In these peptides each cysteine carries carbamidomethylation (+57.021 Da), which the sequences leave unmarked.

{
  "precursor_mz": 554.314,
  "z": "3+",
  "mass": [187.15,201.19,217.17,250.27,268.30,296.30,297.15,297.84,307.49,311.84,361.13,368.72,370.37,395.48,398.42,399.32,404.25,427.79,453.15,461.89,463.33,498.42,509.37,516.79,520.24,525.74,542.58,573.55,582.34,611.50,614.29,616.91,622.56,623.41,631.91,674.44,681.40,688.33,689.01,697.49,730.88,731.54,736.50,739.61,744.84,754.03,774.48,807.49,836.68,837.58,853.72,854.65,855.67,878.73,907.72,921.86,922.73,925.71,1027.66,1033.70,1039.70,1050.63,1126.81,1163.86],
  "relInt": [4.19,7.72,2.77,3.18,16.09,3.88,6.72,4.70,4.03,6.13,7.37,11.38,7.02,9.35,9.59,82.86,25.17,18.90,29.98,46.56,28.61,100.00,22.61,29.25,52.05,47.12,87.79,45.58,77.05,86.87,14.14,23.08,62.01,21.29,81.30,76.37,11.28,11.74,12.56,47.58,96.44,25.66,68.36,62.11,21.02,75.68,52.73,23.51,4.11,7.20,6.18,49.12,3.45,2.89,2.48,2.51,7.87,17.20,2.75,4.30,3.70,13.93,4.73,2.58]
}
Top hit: K[+8.0142]GLDSLNADQLVMLK[+8.0142] (prob. 0.99)
PTMs: a heavy SILAC label on K1 and a heavy SILAC label on K15
Theoretical neutral mass: 1659.9200 Da
Explained intensity: 69%
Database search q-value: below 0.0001
Protein match: Fructose-bisphosphate aldolase class 1 (fda, A6QK93)
Precursor neutral mass: 1659.920 Da
Residues the ladder does not order: K1-S5
Peak assignments: 268.30: y2; 399.32: y3; 498.42: y4; 611.50: y5; 739.61: y6; 370.37: y6++; 854.65: y7; 427.79: y7++; 925.71: y8; 463.33: y8++; 1039.70: y9; 520.24: y9++; 509.37: b5; 622.56: b6; 311.84: b6++; 736.50: b7; 368.72: b7++; 807.49: b8; 461.89: b9++; 1050.63: b10; 525.74: b10++; 582.34: b11++; 631.91: b12++; 697.49: b13++; 754.03: b14++; 837.58: y7-NH3; 395.48: b8-H2O++; 516.79: b10-H2O++; 573.55: b11-H2O++; 404.25: b8++ or b4-H2O; 623.41: b6 13C; 855.67: y7 13C

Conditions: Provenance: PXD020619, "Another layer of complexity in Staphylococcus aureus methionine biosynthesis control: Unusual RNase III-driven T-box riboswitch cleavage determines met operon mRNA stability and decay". Sample: Staphylococcus aureus subsp. aureus str. Newman. Sample details: strain: Newman; material: cells; medium: chemically defined medium without methionine; treatment: methionine addition after methionine deprivation; dose: 10 mM methionine. The peptides result from digestion with trypsin. Fragment m/z values are accurate only to about 0.5.